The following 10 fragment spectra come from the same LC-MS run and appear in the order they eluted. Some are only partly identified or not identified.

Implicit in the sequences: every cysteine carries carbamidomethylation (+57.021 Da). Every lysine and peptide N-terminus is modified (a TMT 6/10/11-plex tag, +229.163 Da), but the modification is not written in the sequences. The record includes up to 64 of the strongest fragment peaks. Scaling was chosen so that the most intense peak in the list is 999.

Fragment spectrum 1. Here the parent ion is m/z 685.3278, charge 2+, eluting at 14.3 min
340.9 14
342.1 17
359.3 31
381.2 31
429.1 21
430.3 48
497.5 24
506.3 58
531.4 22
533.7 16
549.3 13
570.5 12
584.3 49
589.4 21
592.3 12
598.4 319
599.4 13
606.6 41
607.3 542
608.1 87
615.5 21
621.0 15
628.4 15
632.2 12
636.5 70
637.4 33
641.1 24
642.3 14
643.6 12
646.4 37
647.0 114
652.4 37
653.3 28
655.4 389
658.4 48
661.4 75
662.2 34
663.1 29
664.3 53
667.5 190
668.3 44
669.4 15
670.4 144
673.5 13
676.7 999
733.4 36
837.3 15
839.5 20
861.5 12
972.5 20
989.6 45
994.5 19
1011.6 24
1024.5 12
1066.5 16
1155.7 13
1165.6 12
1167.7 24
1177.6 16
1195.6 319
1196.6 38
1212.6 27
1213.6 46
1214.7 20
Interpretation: EQQPSSASER with a sodium ion in place of a proton (+21.982 Da) (unlocalised), probability 0.90
Peaks accounted for:
b(1)	381.2
y(5)-H2O	531.4
y(6)	636.5
precursor-H2O(2+)	676.7
y(7)	733.4
y(9)-NH3	972.5
y(9)	989.6
a(9)	1167.7
b(9)	1195.6
b(9)+i	1196.6

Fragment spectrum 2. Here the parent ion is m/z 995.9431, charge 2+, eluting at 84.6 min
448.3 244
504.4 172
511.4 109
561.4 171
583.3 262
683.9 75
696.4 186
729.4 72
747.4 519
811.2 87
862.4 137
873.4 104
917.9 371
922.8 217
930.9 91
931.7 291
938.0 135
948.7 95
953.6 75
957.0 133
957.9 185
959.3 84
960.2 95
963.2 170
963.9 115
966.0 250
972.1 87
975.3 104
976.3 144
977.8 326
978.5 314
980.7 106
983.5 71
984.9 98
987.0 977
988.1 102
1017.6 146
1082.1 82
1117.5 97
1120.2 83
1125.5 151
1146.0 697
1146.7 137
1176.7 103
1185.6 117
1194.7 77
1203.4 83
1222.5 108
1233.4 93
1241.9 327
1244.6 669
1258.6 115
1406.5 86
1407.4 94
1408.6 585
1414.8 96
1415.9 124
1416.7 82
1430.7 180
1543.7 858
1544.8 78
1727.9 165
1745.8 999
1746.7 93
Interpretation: SEDFGVNEDLADSDAR with a sodium ion in place of a proton (+21.982 Da); the site is not settled, probability 0.40
Peaks accounted for:
y(4)	448.3
b(3)	561.4
y(7)-H2O	729.4
y(7)	747.4
y(8)	862.4
b(7)	978.5
precursor-H2O(2+)	987.0
b(9)	1244.6
y(13)	1430.7
b(12)	1543.7
b(12)+i	1544.8
b(14)	1745.8
b(14)+i	1746.7

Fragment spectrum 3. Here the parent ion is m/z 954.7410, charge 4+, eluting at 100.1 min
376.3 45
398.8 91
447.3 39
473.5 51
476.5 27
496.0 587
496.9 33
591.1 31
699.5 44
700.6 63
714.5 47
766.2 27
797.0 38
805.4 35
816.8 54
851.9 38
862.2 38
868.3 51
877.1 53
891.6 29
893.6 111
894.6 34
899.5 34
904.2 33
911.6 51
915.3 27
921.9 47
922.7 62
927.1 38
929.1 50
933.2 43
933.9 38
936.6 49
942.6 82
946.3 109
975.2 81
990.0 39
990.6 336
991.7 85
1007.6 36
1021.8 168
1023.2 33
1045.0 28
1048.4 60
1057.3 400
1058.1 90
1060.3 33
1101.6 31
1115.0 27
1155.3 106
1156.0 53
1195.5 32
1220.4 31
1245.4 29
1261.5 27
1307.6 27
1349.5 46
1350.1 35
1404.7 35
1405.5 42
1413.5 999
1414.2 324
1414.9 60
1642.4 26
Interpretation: DEPGEQVELKEEAEAPVEDGSQPPPPEPK at M+1, probability 0.75 or DEPGEQ[Deamidated]VELKEEAEAPVEDGSQPPPPEPK, probability 0.10
The 1 Da shift has two readings: isotope or deamidation.
Peaks accounted for for the first candidate:
y(1)	376.3
y(5)(2+)	398.8
y(6)(2+)	447.3
y(2)	473.5
y(7)(2+)	496.0
y(4)	699.5
y(14)(2+)	851.9
y(6)	893.6
y(6)+i	894.6
y(7)	990.6
y(7)+i	991.7
b(14)(2+)	1021.8
b(15)(2+)	1057.3
b(17)(2+)	1155.3
b(21)(2+)	1349.5
b(22)(2+)	1413.5

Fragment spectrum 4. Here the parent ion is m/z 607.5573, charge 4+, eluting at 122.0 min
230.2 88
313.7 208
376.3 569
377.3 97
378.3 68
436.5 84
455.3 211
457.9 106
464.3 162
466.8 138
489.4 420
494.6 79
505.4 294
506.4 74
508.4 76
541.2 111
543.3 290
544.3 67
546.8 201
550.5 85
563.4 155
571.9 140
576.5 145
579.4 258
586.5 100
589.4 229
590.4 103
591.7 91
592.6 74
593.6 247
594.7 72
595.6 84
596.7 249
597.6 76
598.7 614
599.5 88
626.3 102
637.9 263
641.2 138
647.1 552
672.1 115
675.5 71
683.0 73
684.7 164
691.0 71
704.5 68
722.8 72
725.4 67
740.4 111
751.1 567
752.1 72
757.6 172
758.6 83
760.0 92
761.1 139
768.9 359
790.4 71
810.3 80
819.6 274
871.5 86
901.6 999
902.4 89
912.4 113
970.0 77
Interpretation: FGAVWTGDNTAEWDHLK plus a sodium ion in place of a proton (+21.982 Da), site not determined, probability 0.90
Peaks accounted for:
y(3)(2+)	313.7
y(1)	376.3
y(5)(2+)	464.3
y(2)	489.4
b(3)	505.4
b(3)+i	506.4
y(12)(3+)	546.8
b(9)(2+)	589.4
b(11)(2+)	675.5
y(9)(2+)	683.0
y(10)(2+)	740.4
b(12)(2+)	751.1
y(11)(2+)	768.9
b(5)	790.4
y(12)(2+)	819.6
b(14)(2+)	901.6
y(13)(2+)	912.4
b(15)(2+)	970.0

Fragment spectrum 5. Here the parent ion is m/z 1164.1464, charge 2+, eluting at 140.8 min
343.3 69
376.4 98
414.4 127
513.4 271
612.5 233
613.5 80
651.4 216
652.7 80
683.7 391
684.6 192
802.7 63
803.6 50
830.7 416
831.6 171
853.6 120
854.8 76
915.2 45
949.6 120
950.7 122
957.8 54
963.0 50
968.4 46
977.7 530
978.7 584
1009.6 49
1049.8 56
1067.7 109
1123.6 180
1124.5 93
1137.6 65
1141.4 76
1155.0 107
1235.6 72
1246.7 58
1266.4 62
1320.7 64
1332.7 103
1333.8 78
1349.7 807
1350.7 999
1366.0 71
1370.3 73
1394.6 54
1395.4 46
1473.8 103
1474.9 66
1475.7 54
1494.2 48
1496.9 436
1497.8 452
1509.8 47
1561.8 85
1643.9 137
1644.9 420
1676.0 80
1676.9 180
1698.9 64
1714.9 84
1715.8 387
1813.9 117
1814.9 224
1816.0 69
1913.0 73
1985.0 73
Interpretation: IAVVAFFPENGVSDFQK at M+1, probability 0.90 or IAVVAFFPEN[Deamidated]GVSDFQK, probability 0.10
The 1 Da shift has two readings: isotope or deamidation.
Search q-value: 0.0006
Peaks accounted for for the first candidate:
b(1)	343.3
y(1)	376.4
b(2)	414.4
b(3)	513.4
b(4)	612.5
b(4)+i	613.5
y(3)	651.4
b(5)	683.7
b(5)+i	684.6
a(6)	802.7
b(6)	830.7
b(6)+i	831.6
y(5)	853.6
a(7)	949.6
b(7)	977.7
y(7)	1009.6
y(8)	1123.6
y(8)+i	1124.5
precursor-H2O(2+)	1155.0
y(9)-NH3	1235.6
y(10)-NH3	1332.7
y(10)-NH3+i	1333.8
y(10)	1349.7
b(12)	1473.8
b(12)+i	1474.9
y(11)	1496.9
y(11)+i	1497.8
y(12)	1643.9
b(14)	1676.0
y(13)	1714.9
y(14)	1813.9
y(15)	1913.0

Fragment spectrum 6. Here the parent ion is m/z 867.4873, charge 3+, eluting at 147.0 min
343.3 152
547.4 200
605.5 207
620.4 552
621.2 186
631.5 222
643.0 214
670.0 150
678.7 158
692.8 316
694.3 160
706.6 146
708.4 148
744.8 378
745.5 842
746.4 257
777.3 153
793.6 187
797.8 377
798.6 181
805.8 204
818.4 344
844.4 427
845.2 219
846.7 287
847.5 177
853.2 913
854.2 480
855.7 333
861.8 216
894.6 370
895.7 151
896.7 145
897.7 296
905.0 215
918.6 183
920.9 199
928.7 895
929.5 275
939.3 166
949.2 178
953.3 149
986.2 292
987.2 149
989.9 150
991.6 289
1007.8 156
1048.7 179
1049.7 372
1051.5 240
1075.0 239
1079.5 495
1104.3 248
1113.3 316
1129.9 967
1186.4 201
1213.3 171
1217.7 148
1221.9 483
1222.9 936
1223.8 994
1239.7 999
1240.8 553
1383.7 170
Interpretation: no peptide assigned

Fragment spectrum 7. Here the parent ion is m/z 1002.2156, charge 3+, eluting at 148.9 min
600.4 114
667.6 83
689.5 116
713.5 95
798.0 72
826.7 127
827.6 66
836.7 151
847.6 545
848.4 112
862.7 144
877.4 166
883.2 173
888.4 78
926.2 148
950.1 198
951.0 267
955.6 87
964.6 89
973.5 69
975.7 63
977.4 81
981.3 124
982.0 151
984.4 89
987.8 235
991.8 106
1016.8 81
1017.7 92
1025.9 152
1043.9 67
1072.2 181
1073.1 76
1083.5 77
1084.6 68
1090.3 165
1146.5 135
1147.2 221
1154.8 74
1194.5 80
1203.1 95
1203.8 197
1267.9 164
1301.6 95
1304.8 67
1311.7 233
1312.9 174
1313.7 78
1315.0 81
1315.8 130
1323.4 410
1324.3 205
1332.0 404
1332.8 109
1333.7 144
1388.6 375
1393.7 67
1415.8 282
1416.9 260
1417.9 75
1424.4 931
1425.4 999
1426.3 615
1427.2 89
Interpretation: IQEIIEQLDVTTSEYEKEK, carrying a sodium ion in place of a proton (+21.982 Da) at an undetermined site, probability 0.90
Peaks accounted for:
b(3)	600.4
b(4)	713.5
b(5)	826.7
b(5)+i	827.6
y(10)(2+)	847.6
y(3)	862.7
y(18)(3+)	888.4
b(14)(2+)	926.2
b(6)	955.6
y(4)-H2O	973.5
y(4)	991.8
y(13)(2+)	1025.9
b(16)(2+)	1072.2
b(7)	1083.5
y(14)(2+)	1090.3
y(15)(2+)	1146.5
y(5)	1154.8
y(16)(2+)	1203.1
y(17)(2+)	1267.9
b(9)	1311.7
b(9)+i	1312.9
y(18)(2+)	1332.0

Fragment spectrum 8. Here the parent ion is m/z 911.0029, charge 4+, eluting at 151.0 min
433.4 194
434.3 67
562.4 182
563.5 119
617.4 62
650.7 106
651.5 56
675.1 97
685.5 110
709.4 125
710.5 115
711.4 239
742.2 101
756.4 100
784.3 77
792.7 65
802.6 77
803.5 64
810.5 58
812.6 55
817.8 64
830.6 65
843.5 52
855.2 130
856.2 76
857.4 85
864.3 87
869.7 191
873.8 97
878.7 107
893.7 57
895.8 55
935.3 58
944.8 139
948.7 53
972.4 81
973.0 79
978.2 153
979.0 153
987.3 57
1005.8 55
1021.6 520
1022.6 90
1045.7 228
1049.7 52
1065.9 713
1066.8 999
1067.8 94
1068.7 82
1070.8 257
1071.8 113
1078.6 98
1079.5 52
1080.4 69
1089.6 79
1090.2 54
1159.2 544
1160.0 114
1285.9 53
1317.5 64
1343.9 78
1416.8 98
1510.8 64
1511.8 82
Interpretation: LPADVSPINYSLCLKPDLLDFTFEGK at M+1, probability 0.85
Peaks accounted for:
y(2)	433.4
y(2)+i	434.3
y(3)	562.4
y(4)	709.4
y(5)	810.5
b(6)	812.6
b(13)(2+)	830.6
y(18)(3+)	873.8
b(15)(2+)	1065.9
y(11)	1510.8

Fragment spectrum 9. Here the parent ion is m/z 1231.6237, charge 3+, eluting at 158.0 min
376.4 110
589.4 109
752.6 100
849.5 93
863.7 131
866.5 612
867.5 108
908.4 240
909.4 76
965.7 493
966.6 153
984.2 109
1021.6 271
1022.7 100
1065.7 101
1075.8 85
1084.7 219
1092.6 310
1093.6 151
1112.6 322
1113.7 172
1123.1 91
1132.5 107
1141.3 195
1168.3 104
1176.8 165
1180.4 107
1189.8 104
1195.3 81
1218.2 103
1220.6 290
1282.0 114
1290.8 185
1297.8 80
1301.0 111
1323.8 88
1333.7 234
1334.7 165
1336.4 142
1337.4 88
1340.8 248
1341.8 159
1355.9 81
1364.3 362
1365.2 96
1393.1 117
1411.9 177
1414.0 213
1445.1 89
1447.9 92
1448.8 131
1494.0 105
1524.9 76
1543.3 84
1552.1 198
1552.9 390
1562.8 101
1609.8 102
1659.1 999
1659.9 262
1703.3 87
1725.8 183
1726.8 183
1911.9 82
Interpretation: SEM[Oxidation]ESVLAQLDNYGQQELADLFVNYNVK at M+1, probability 0.70 or SEM[Oxidation]ESVLAQLDN[Deamidated]YGQQELADLFVNYNVK, probability 0.15 or SEM[Oxidation]ESVLAQLDNYGQ[Deamidated]QELADLFVNYNVK, probability 0.10
The 1 Da shift has two readings: isotope or deamidation.
Peaks accounted for for the first candidate:
y(1)	376.4
y(3)	589.4
y(4)	752.6
y(5)-NH3	849.5
y(5)	866.5
y(5)+i	867.5
b(6)	908.4
b(6)+i	909.4
y(6)	965.7
y(6)+i	966.6
y(15)(2+)	984.2
b(7)	1021.6
b(7)+i	1022.7
y(16)(2+)	1065.7
b(17)(2+)	1084.7
b(8)	1092.6
b(8)+i	1093.6
y(7)	1112.6
y(7)+i	1113.7
y(17)(2+)	1123.1
b(18)(2+)	1141.3
b(19)(2+)	1176.8
y(18)(2+)	1180.4
b(9)	1220.6
b(21)(2+)	1290.8
y(20)(2+)	1301.0
y(9)-NH3	1323.8
b(10)	1333.7
b(10)+i	1334.7
y(21)(2+)	1336.4
y(9)	1340.8
y(9)+i	1341.8
b(22)(2+)	1364.3
y(22)(2+)	1393.1
y(10)	1411.9
b(23)(2+)	1414.0
b(11)	1448.8
y(11)	1524.9
b(25)-H2O(2+)	1543.3
b(12)	1562.8
b(27)(2+)	1659.1
b(13)	1725.8
b(13)+i	1726.8

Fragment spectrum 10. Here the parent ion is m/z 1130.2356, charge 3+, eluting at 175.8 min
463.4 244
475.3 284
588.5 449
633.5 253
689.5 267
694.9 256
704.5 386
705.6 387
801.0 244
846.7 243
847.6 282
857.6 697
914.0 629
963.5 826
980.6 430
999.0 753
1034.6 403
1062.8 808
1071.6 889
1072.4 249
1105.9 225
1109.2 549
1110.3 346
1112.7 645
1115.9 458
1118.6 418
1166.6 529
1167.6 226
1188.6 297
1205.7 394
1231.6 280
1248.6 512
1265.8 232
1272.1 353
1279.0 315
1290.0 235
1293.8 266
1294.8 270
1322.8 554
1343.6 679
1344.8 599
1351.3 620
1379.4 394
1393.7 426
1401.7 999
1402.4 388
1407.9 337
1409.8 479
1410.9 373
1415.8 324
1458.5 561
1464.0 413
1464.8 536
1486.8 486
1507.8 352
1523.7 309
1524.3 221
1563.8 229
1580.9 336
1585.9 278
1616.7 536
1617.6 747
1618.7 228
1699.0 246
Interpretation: QVVIALTGGELVYFEMDPSGQLNEYTER at M+1, probability 0.55
Peaks accounted for:
y(11) or b(11)-NH3	1293.8
b(12)	1409.8

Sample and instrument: Sampled organism(s): Homo sapiens. Proteolysis: trypsin. Acquisition details: instrument Orbitrap Fusion Lumos, fragmentation CID. Fragments were measured at unit resolution, so match them within 0.5 m/z.